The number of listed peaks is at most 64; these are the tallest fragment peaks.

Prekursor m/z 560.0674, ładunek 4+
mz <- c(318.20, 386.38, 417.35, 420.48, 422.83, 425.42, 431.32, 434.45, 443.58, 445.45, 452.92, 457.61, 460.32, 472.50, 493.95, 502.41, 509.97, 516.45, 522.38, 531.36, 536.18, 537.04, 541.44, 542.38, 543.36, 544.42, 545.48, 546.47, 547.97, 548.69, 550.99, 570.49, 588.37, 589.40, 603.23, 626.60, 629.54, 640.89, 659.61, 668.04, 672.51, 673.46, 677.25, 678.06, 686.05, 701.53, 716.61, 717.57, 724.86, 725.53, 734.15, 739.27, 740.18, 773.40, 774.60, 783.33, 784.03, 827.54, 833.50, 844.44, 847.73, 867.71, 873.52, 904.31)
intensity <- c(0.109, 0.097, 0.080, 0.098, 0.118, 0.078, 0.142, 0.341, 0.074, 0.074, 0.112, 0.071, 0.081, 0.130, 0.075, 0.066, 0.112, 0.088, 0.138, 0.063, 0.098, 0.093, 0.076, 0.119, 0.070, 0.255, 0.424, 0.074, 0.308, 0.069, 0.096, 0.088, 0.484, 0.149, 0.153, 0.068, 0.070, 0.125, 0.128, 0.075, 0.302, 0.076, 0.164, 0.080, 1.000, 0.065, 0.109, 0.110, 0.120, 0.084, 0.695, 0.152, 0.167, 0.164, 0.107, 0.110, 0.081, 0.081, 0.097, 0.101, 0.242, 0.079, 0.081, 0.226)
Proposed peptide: IKTLLQVAPGDDTNVQILGGGK
Conf.: 0.90
Runners-up: nothing close
Mods: none | Chemical formula: C98H169N27O32 | Monoisotopic mass: 2236.2427 Da | Mass error: -1.0 ppm | Intensity explained: 39% | Bond coverage: 7 of 21 | Residues the ladder does not order: I1-A8, P9-D12, T13-N14, G19-K22
Peak labels: 318.20: y4 | 431.32: y5 | 434.45: b8^2+ | 493.95: y10^2+ | 541.44: a5 | 544.42: y6 | 626.60: b12^2+ | 668.04: b13-H2O^2+ | 672.51: y7 | 673.46: y7 iso1 | 686.05: y14^2+ | 734.15: b14^2+ | 847.73: b16^2+ | 867.71: b8 | 904.31: b17^2+

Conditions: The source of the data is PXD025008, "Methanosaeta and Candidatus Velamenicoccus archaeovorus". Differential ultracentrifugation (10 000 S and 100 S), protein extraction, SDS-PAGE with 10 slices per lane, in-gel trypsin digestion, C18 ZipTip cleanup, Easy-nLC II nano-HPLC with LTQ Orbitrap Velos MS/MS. Sample conditions: run type: fraction series; organism: Methanosaeta and Candidatus Velamenicoccus archaeovorus (enrichment culture); material: cells; medium: methanogenic medium with limonene as carbon source; fraction: gel slice 10. The peptides result from digestion with trypsin. The peptide ions were fragmented by CID; the mass spectrometer was LTQ Orbitrap Velos. Fragment tolerance: 0.5 m/z.